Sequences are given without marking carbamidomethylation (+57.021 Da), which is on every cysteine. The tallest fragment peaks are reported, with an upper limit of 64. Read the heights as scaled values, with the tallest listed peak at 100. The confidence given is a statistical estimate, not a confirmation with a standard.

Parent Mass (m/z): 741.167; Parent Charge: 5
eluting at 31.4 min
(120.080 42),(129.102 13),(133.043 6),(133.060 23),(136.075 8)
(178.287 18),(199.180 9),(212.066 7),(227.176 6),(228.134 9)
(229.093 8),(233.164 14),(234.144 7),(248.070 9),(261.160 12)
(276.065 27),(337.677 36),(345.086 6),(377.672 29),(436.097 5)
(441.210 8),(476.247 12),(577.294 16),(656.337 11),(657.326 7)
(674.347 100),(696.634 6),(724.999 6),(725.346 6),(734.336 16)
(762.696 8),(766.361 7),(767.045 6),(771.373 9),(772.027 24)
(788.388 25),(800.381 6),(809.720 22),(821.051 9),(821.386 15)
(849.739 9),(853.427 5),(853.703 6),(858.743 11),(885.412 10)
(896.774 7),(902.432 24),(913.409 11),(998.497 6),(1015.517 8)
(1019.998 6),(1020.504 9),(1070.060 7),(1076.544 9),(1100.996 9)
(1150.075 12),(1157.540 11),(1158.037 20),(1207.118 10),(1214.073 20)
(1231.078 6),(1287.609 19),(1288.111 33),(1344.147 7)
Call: DCCCTELQKQIEKHEQILLFLLNNPTNQSK
Match confidence: 90%
Modifications: only the fixed ones
Formula: C157H257N45O52S3
Calculated monoisotopic mass: 3700.8011 Da
Share of listed intensity explained: 71%
Bonds covered: 14 of 29
From protein: Tudor domain-containing protein 1 (Tdrd1, Q99MV1)
Location: 1133-1162
Precursor neutral mass: 3700.799 Da
Peak labels: 120.080 imm. F | 129.102 y1-18 | 133.043 imm. C(cam) | 199.180 int IL-28 | 227.176 int IL | 228.134 int LN | 229.093 int NN | 233.164 int LF-28 | 234.144 y2 | 248.070 a2 | 261.160 int LF | 276.065 b2 | 337.677 y6(2+) | 436.097 b3 | 441.210 int PTNQ | 476.247 y4 | 577.294 y5 | 656.337 y6-18 | 657.326 y6-17 | 674.347 y6 | 696.634 b16(3+) | 734.336 b17(3+) | 772.027 b18(3+) | 788.388 y7 | 809.720 b19(3+) | 858.743 b20(3+) | 885.412 y8-17 | 902.432 y8 | 998.497 y9-17 | 1015.517 y9 | 1100.996 b17(2+) | 1157.540 b18(2+) | 1158.037 b18(2+) iso1 | 1214.073 b19(2+) | 1287.609 b20(2+) | 1288.111 b20(2+) iso1 | 1344.147 b21(2+)

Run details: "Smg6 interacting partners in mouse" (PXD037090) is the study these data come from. In terms of species, the sample is from Mus musculus. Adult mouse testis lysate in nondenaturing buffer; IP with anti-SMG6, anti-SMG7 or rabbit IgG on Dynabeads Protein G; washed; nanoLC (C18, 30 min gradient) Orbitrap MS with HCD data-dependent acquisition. Recorded for this sample: material: chromatoid body from testis; genotype: control (Smg6 floxed, Ngn3-Cre negative); extract: DDX4 immunoprecipitation (chromatoid body isolation). Digestion of the proteins employed trypsin. Mass spectrometer LTQ Orbitrap Elite, fragmentation HCD.